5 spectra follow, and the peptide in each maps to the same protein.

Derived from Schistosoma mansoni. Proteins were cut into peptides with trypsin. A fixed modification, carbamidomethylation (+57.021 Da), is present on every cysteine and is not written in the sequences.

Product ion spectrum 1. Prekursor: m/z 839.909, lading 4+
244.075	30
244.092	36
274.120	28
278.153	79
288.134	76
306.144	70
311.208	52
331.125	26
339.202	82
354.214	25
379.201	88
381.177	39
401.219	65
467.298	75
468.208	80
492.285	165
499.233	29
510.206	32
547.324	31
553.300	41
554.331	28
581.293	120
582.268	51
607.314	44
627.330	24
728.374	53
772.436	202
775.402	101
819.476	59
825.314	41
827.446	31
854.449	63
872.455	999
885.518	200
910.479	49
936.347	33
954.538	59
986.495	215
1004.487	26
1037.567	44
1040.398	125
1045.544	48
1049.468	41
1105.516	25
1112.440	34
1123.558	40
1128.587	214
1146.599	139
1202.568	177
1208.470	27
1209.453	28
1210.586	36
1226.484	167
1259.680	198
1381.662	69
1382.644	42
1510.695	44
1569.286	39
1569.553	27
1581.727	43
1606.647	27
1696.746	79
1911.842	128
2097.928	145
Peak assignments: 244.092 -> int QD | 274.120 -> int IC | 278.153 -> y(2) | 288.134 -> b(3)-H2O | 306.144 -> b(3) | 331.125 -> int SQD | 339.202 -> int PGAI | 354.214 -> int KPGA | 379.201 -> y(3) | 381.177 -> int PPAD | 401.219 -> b(4)-H2O | 492.285 -> y(4) | 499.233 -> int PGAIC | 547.324 -> b(5) | 607.314 -> y(5) | 772.436 -> b(8) | 775.402 -> y(7) | 854.449 -> y(8)-H2O | 872.455 -> y(8) | 885.518 -> b(9) | 986.495 -> y(9) | 1045.544 -> b(10) | 1049.468 -> y(19) 2+ | 1123.558 -> y(10) | 1128.587 -> b(11)-H2O | 1146.599 -> b(11) | 1210.586 -> y(11) | 1259.680 -> b(12) | 1381.662 -> y(13) | 1510.695 -> y(14) | 1581.727 -> y(15) | 1696.746 -> y(16) | 1911.842 -> y(18) | 2097.928 -> y(19)
Interpretation: AFSLKPGAICTIWSQDAEGNSHNPPADLTMK
Confidence: 0.99

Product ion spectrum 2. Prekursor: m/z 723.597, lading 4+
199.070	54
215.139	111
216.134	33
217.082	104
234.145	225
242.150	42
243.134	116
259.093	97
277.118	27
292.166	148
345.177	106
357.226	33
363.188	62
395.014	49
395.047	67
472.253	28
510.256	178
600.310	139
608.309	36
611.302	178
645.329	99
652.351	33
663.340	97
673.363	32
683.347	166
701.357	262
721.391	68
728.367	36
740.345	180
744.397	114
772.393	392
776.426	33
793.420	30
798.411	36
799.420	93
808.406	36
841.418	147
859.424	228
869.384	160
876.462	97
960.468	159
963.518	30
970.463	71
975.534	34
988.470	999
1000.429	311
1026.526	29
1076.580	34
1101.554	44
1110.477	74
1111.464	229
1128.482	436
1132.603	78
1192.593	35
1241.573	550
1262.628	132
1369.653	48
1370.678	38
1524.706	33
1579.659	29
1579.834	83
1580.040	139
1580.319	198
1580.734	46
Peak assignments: 199.070 -> int SE-H2O | 215.139 -> int EL-CO | 216.134 -> y(2)-H2O | 217.082 -> int SE | 234.145 -> y(2) | 242.150 -> int IQ | 243.134 -> int EL | 259.093 -> int EE | 277.118 -> int FE | 292.166 -> int YK | 345.177 -> y(3)-H2O | 357.226 -> b(3) | 363.188 -> y(3) | 472.253 -> b(4) | 510.256 -> y(4) | 600.310 -> b(5) | 611.302 -> y(5) | 673.363 -> a(6) | 683.347 -> b(6)-H2O | 701.357 -> b(6) | 740.345 -> y(6) | 744.397 -> a(7) | 772.393 -> b(7) | 841.418 -> b(8)-H2O | 859.424 -> b(8) | 869.384 -> y(7) | 970.463 -> b(9)-H2O | 988.470 -> b(9) | 1000.429 -> y(8) | 1101.554 -> b(10) | 1110.477 -> y(9)-H2O | 1111.464 -> y(9)-NH3 | 1128.482 -> y(9) | 1241.573 -> y(10)
Interpretation: SIRDQTASELEEYKIQMEETFESK
Confidence: 0.99

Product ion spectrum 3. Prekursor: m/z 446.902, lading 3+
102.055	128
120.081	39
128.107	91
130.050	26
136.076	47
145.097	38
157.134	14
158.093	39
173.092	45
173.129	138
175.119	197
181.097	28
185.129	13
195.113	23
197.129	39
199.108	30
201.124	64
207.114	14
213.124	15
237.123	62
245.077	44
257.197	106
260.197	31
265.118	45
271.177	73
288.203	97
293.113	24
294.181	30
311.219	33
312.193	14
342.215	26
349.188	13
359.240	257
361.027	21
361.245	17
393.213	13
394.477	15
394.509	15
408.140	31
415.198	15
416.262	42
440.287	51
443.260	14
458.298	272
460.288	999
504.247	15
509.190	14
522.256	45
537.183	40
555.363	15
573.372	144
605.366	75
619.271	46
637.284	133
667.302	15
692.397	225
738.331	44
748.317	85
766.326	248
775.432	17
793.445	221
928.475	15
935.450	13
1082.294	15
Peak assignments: 102.055 -> immonium E | 136.076 -> immonium Y | 145.097 -> int TA-CO | 157.134 -> int AL-CO | 158.093 -> y(1)-NH3 | 173.092 -> int TA | 175.119 -> y(1) | 185.129 -> int AL | 213.124 -> b(2)-NH3 | 237.123 -> int TY-CO | 245.077 -> int ED | 265.118 -> int TY | 271.177 -> y(2)-NH3 | 288.203 -> y(2) | 293.113 -> int YE | 342.215 -> y(3)-NH3 | 359.240 -> y(3) | 393.213 -> b(3) | 408.140 -> int YED | 443.260 -> y(4)-NH3 | 460.288 -> y(4) | 504.247 -> b(4)-H2O | 509.190 -> int TYED | 522.256 -> b(4) | 537.183 -> int YEDE | 555.363 -> y(5)-H2O | 573.372 -> y(5) | 619.271 -> b(5)-H2O | 637.284 -> b(5) | 738.331 -> a(6) | 748.317 -> b(6)-H2O | 766.326 -> b(6) | 928.475 -> y(8)-H2O
Interpretation: KTYEDEITALR
Confidence: 0.99
Another precursor seems to contribute: VTSFPTLK [z=2] - 201.124 -> b(2) | 260.197 -> y(2) | 361.245 -> y(3) | 458.298 -> y(4) | 605.366 -> y(5) | 692.397 -> y(6) | 793.445 -> y(7)

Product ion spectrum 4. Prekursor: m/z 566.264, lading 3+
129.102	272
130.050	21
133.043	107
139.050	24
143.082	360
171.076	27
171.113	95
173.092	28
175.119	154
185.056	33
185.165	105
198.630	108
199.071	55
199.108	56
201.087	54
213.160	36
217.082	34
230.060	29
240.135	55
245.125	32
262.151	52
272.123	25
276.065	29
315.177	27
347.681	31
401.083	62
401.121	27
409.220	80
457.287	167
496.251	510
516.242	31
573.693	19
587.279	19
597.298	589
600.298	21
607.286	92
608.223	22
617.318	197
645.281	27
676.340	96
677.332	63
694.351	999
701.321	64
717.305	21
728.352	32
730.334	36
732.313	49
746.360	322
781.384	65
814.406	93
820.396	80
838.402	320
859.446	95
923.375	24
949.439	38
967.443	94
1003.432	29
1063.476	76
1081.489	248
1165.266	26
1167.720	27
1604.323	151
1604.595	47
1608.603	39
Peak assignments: 143.082 -> b(2) | 171.113 -> int PT-CO | 173.092 -> int AE-CO | 175.119 -> y(1) | 199.071 -> int ES-H2O | 199.108 -> int PT | 201.087 -> int AE | 217.082 -> int ES | 245.125 -> y(2)-NH3 | 262.151 -> y(2) | 272.123 -> b(3) | 347.681 -> y(6) 2+ | 409.220 -> y(3) | 496.251 -> y(4) | 597.298 -> y(5) | 676.340 -> y(6)-H2O | 677.332 -> y(6)-NH3 | 694.351 -> y(6) | 730.334 -> b(7) | 781.384 -> y(7) | 820.396 -> y(8)-H2O | 838.402 -> y(8) | 949.439 -> y(9)-H2O | 967.443 -> y(9) | 1003.432 -> b(10) | 1063.476 -> y(10)-H2O | 1081.489 -> y(10)
Interpretation: AAESEKNEGSPTSFSR
Confidence: 0.99
Another precursor seems to contribute: CDTEGNCIECPGKR [z=3] - 276.065 -> b(2) | 457.287 -> y(4) | 617.318 -> y(5) | 746.360 -> y(6) | 859.446 -> y(7)

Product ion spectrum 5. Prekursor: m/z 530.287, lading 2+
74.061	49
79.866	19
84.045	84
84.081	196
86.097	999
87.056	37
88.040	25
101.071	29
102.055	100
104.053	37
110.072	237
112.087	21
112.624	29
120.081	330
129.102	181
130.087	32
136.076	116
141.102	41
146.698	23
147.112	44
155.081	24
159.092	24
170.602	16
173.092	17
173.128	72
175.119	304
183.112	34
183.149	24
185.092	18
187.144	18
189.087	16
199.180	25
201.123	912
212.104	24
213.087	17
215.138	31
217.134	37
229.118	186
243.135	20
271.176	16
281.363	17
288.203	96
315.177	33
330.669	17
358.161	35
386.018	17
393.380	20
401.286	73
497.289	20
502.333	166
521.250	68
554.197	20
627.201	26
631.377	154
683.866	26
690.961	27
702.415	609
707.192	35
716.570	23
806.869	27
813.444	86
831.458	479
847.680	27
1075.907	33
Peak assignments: 74.061 -> immonium T | 84.045 -> immonium E-H2O | 86.097 -> immonium L/I | 88.040 -> a(1) | 102.055 -> immonium E | 112.087 -> immonium R-NH3 | 175.119 -> y(1) | 187.144 -> int TL-CO | 201.123 -> a(2) | 215.138 -> int TL | 229.118 -> b(2) | 243.135 -> int LE | 271.176 -> y(2)-NH3 | 288.203 -> y(2) | 358.161 -> b(3) | 401.286 -> y(3) | 502.333 -> y(4) | 631.377 -> y(5) | 702.415 -> y(6) | 813.444 -> y(7)-H2O | 831.458 -> y(7)
Interpretation: DLEAETLLR
Confidence: 0.99

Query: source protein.
LTD domain-containing protein (A0A5K4FFR4).

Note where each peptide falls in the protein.
AAESEKNEGSPTSFSR (10-25), KTYEDEITALR (109-119), DLEAETLLR (201-209), SIRDQTASELEEYKIQMEETFESK (266-289), AFSLKPGAICTIWSQDAEGNSHNPPADLTMK (509-539).

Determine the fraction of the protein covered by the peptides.
91 of its 593 residues (15%).